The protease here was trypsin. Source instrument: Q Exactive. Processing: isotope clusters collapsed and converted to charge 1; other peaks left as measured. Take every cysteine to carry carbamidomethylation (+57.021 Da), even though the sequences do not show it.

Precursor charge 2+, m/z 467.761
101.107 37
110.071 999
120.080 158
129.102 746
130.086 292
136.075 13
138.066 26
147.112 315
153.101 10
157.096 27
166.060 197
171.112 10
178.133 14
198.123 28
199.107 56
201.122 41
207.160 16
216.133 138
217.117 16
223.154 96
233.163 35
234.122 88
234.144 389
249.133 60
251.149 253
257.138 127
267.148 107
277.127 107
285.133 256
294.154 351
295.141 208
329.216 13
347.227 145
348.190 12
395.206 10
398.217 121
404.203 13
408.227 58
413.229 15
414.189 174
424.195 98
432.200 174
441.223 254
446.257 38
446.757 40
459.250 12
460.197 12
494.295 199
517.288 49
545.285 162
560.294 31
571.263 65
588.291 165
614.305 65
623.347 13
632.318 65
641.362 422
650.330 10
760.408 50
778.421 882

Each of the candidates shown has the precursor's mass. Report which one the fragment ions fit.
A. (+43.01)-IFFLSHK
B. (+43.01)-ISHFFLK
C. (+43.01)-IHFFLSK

Option C, (+43.01)-IHFFLSK. Tally of matched b and y ions: 3 for A, 3 for B and 10 for C.

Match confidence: 90%
Marked peaks:
110.071  imm(H)
778.421  y(6)
129.102  a(1)
641.362  y(5)
234.144  y(2)
294.154  b(2)
147.112  y(1)
130.086  y(1)-NH3
285.133  int. HF
441.223  b(3)
295.141  int. FF
494.295  y(4)
432.200  int. HFF
588.291  b(4)
545.285  int. HFFL
120.080  imm(F)
347.227  y(3)
216.133  y(2)-H2O
257.138  int. HF-CO
267.148  int. FF-CO
408.227  int. FFL
760.408  y(6)-H2O
201.122  int. LS
101.107  imm(K)
560.294  a(4)
157.096  b(1)
217.117  y(2)-NH3
413.229  a(3)
329.216  y(3)-H2O
623.347  y(5)-H2O
348.190  int. FLS
459.250  precursor-NH3^2